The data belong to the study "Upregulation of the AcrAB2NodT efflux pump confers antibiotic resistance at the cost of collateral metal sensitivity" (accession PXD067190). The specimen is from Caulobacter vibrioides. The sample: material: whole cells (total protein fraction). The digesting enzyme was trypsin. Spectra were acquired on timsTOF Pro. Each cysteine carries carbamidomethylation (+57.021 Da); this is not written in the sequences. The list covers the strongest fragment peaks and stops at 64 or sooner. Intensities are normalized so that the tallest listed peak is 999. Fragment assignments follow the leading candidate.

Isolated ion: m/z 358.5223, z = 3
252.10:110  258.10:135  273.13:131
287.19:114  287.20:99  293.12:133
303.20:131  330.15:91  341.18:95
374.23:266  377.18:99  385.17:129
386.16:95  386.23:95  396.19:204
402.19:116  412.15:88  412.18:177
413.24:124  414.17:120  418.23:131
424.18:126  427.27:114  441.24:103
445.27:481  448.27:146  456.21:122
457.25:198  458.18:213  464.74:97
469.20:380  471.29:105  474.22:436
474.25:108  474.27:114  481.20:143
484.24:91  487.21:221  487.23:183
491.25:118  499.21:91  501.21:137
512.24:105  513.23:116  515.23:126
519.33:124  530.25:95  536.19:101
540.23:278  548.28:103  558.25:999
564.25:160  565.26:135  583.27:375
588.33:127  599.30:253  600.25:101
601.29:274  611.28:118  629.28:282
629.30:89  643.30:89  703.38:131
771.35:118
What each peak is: 258.10 internal-DAA, 303.20 y3, 374.23 y4, 377.18 b9-H2O++, 445.27 y5, 464.74 y10-NH3++, 469.20 b5-H2O, 487.21 b5, 530.25 a6, 540.23 b6-H2O, 558.25 b6, 601.29 a7, 611.28 b7-H2O, 629.30 b7, 771.35 b9
Assignment: GADKDAAAAVGK (confidence 90%)
Mods: none | Elemental formula: C44H76N14O17 | Explained intensity: 35% | Backbone bonds with an ion: 5 of 11 | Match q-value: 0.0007 | Observed mass: 1072.545 Da | Order not shown by the fragments: G1-D5, V10-K12